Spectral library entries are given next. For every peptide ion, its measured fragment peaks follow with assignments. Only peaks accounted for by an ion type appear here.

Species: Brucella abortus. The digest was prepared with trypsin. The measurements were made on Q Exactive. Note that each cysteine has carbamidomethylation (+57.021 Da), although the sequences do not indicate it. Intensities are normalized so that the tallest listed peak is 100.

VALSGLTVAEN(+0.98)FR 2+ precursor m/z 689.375
120.082 5 F immonium
143.118 15 a2
171.113 27 b2
175.119 8 y1
201.124 7 internal-LS
240.134 6 internal-LSG-H2O
254.151 2 internal-ALS-H2O
258.146 7 internal-LSG
272.163 2 internal-ALS
284.199 2 b3
322.188 100 y2
329.182 5 internal-ALSG
371.229 2 b4
410.240 2 b5-H2O
419.206 2 y7^2
428.251 4 b5
437.215 10 y3
566.263 5 y4
624.373 2 b7-H2O
637.296 16 y5
736.368 12 y6
837.410 34 y7
950.492 7 y8
1007.518 23 y9
1076.527 2 y10-H2O
1094.550 33 y10
1207.632 10 y11
1278.675 2 y12
Estimated confidence: 99%

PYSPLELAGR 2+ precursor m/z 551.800
136.076 18 Y immonium
175.119 8 y1
215.115 2 y2-NH3
232.141 2 y2
233.129 87 a2
251.103 6 internal-YS
261.124 38 b2
303.177 2 y3
330.146 2 b3-H2O
340.187 5 internal-PLE
348.156 23 b3
378.223 10 y7^2
412.740 7 y8-H2O^2
416.262 16 y4
427.217 3 internal-SPLE
453.270 1 internal-PLEL
524.311 2 internal-PLELA
527.294 1 y5-H2O
545.304 22 y5
658.389 15 y6
738.420 2 y7-NH3
755.442 92 y7
824.458 5 y8-H2O
842.475 100 y8
987.521 4 y9-H2O
1005.540 41 y9
Estimated confidence: 99%

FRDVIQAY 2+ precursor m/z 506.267
120.082 60 F immonium
136.076 70 Y immonium
182.081 100 y1
253.119 29 y2
363.169 6 y3-H2O
419.206 23 b3
490.280 8 a4
518.277 53 b4
603.361 32 a5
631.357 77 b5
731.421 33 a6
742.400 7 b6-NH3
759.415 96 b6
802.463 48 a7
830.456 35 b7
Estimated confidence: 98%

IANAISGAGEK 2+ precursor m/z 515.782
129.103 100 y1-H2O
130.086 8 y1-NH3
147.113 18 y1
157.134 37 a2
185.129 36 b2
186.088 7 internal-GAG
299.172 19 b3
333.178 7 y3
461.238 18 y5
548.269 57 y6
661.352 23 y7
732.394 7 y8
846.436 25 y9
900.443 7 y10-NH3
917.470 31 y10
Estimated confidence: 99%

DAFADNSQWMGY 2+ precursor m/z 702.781
120.082 83 F immonium
136.076 65 Y immonium
182.082 100 y1
239.103 78 y2
316.129 3 b3-H2O
330.139 6 internal-NSQ
334.140 36 b3
370.142 17 y3
388.151 3 internal-ADNS
405.179 11 b4
445.169 3 internal-DNSQ
448.181 3 internal-FADN
721.284 10 b7
831.331 6 b8-H2O
832.319 12 b8-NH3
849.344 10 b8
1017.399 3 b9-H2O
1018.391 9 b9-NH3
1035.421 9 b9
Estimated confidence: 99%